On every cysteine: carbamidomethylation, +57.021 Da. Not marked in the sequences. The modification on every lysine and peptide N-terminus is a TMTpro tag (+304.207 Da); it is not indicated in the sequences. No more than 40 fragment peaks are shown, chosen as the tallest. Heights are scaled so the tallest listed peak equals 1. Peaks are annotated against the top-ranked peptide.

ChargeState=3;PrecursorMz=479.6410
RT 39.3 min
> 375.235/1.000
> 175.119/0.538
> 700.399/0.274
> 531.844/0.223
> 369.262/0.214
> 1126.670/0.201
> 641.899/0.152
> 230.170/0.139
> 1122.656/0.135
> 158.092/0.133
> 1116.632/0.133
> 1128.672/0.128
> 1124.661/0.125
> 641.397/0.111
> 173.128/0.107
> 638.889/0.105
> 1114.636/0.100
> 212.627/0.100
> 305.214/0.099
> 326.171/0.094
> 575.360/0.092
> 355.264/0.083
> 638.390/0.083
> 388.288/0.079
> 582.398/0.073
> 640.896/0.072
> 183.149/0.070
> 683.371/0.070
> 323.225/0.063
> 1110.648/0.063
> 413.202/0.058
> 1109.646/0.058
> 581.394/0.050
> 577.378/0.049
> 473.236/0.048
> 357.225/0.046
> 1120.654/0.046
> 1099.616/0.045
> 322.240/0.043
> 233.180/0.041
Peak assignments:
m/z 175.119: y1 +R
m/z 375.235: y3 +SL
m/z 700.399: y6 +PID
m/z 369.262: b1++ +K
m/z 531.844: b4++ +PID
m/z 575.360: b5++ +S
m/z 158.092: y1-NH3
m/z 357.225: y3-H2O
m/z 473.236: y4-NH3
m/z 683.371: y6-NH3
m/z 326.171: int. PID
m/z 413.202: int. PIDS
m/z 305.214: tag ion
Best match: KPIDSLR - 95%
PTMs: only the fixed ones
Elemental formula: C52[13C]14H115N13[15N]4O17
Theoretical neutral mass: 1435.9008 Da
Intensity explained: 54%
From protein: Serine/arginine repetitive matrix protein 2 (Srrm2, Q8BTI8)
Position in protein: 2634-2640
Neutral mass: 1435.901 Da
Order not fixed by the main ion series: P2-D4

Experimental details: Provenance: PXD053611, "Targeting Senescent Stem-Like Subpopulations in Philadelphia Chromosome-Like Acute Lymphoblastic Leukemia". The biological material was derived from Mus musculus. The sample: run type: fraction series; material: leukemia cells from xenograft; health: CRLF2-rearranged Ph-like B-cell acute lymphoblastic leukemia; treatment: ruxolitinib in vivo; extract: TiO2 phosphopeptide enrichment; mixed channels: ruxolitinib 0, 3, 7, 28, 56 days in two xenograft models; fraction: 2. Protein digestion was performed with trypsin. Instrument used: Q Exactive HF. Fragmentation used: HCD.